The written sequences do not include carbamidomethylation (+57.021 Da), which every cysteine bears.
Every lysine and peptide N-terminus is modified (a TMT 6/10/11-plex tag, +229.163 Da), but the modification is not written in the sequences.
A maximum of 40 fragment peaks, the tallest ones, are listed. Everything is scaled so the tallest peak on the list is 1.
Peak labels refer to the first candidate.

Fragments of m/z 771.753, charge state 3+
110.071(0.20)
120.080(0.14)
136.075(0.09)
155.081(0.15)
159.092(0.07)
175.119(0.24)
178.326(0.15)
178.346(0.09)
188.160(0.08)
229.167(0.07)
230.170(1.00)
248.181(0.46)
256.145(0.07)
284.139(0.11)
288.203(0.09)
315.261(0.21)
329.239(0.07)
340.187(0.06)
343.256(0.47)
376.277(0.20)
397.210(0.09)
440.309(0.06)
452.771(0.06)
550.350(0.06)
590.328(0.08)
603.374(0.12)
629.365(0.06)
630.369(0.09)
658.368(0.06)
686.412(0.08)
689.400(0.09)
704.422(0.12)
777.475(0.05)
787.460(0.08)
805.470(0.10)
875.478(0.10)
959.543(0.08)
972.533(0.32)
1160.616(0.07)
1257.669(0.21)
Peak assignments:
mz,ion
136.075,Imm-Y
155.081,int. PG
159.092,Imm-W
175.119,y1
230.170,intact tag
256.145,int. PW-CO
284.139,int. PW
315.261,a1
343.256,b1
440.309,b2
590.328,y5
603.374,b3
686.412,b4-H2O
689.400,y6
704.422,b4
777.475,a5
787.460,b5-H2O
805.470,b5
875.478,y7
959.543,b7
972.533,y8
1160.616,y10
1257.669,y11
Best match: LPYTTPGPPSTPWVTNVTR
Confidence: 0.99
Molecular formula: C104[13C]4H166N25[15N]O30 | Theoretical neutral mass: 2312.2368 Da | Intensity explained: 66% | Bonds covered: 13 of 18 | Protein match: Titin (TTN, Q8WZ42) | Location: 27592-27610 | Order not fixed by the main ion series: P6-G7, S10-T11, T15-T18

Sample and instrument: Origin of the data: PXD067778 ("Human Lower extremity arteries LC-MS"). Origin (species): Homo sapiens. Experimental condition: material: lower extremity artery. The peptides result from digestion with trypsin. MS instrument: TripleTOF 5600 | fragmentation: HCD.